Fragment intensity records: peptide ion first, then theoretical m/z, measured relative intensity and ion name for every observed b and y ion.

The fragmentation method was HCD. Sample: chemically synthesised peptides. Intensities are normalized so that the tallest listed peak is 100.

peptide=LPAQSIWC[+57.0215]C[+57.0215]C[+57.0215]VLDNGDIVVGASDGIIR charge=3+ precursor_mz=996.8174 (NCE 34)
175.119 80 y1
211.144 9 b2
282.181 5 b3
288.203 15 y2
410.240 9 b4
444.251 4 y9^2
458.309 71 y4
497.272 16 b5
573.336 9 y5
610.356 20 b6
660.367 22 y6
731.405 20 y7
788.426 100 y8
796.435 18 b7
887.495 88 y9
956.466 11 b8
986.563 59 y10
1099.647 18 y11
1116.496 9 b9
1214.674 10 y12
1271.695 11 y13
1276.527 10 b10
1375.596 14 b11
1385.738 10 y14
1500.765 10 y15
1613.849 7 y16

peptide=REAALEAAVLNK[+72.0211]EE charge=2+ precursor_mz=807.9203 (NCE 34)
148.060 6 y1
357.188 6 b3
371.198 9 b7^2
428.225 7 b4
477.219 22 y3
541.309 11 b5
591.262 7 y4
669.872 55 b12^2
741.389 25 b7
812.426 73 b8
911.495 100 b9
1024.579 65 b10
1138.621 67 b11
1338.738 21 b12

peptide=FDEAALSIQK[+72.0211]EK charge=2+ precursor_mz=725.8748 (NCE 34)
147.113 20 y1
263.103 26 b2
276.155 4 y2
392.145 13 b3
463.182 7 b4
476.271 17 y3
534.219 4 b5
588.301 3 b10^2
604.330 9 y4
652.822 100 b11^2
804.446 35 y6
917.530 29 y7
988.567 20 y8
1059.604 14 y9
1188.647 8 y10

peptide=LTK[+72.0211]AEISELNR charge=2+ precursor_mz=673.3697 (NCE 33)
175.119 18 y1
215.139 4 b2
289.162 4 y2
402.246 10 y3
531.289 8 y4
618.321 52 y5
731.405 45 y6
860.447 100 y7

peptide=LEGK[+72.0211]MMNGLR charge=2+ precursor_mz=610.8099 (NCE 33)
175.119 100 y1
243.134 32 b2
288.203 8 y2
345.224 7 y3
590.308 3 y5
921.464 5 y7
978.486 63 y8
1107.529 18 y9

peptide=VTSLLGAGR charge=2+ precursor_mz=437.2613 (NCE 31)
175.119 85 y1
201.123 4 b2
232.140 24 y2
288.155 4 b3
303.178 2 y3
337.203 3 y7^2
360.199 34 y4
401.239 42 b4
473.283 100 y5
514.324 13 b5
642.382 2 b7
673.399 34 y7
699.404 2 b8

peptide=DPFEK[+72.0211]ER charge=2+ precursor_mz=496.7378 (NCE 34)
175.119 61 y1
213.087 21 b2
304.162 15 y2
360.155 8 b3
390.698 3 y5^2
439.224 21 y6^2
504.278 40 y3
633.320 77 y4
780.389 100 y5
877.441 3 y6

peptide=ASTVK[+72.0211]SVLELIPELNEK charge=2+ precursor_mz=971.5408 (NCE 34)
147.113 3 y1
260.124 5 b3
359.193 5 b4
390.198 15 y3
503.282 16 y4
559.309 3 b5
632.325 4 y5
729.378 100 y6
842.462 11 y7
955.546 9 y8
1084.589 9 y9
1197.672 11 y10
1296.741 6 y11
1383.773 6 y12
1583.889 2 y13

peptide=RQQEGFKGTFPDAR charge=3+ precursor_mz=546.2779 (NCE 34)
175.119 62 y1
229.622 4 y4^2
246.156 70 y2
458.236 19 y4
466.241 10 b8^2
516.765 5 b9^2
542.268 10 b4
599.290 18 b5
605.304 10 y5
696.339 6 b12^2
706.352 12 y6
746.358 39 b6
763.373 100 y7
874.453 8 b7

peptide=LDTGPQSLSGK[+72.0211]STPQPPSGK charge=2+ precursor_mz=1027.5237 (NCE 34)
147.113 2 y1
204.134 3 y2
229.118 1 b2
291.166 3 y3
387.187 1 b4
388.219 13 y4
485.272 100 y5
612.299 2 b6
699.331 2 b7
710.383 17 y7
811.431 3 y8
812.415 2 b8
898.463 5 y9
899.447 2 b9
1098.579 1 y10
1155.600 5 y11
1156.584 3 b11
1242.632 7 y12
1243.616 9 b12
1355.717 3 y13
1442.749 2 y14

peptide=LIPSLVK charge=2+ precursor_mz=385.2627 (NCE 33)
147.113 6 y1
227.175 12 b2
246.181 11 y2
272.179 26 y5^2
411.260 4 b4
446.297 30 y4
543.350 100 y5
656.434 5 y6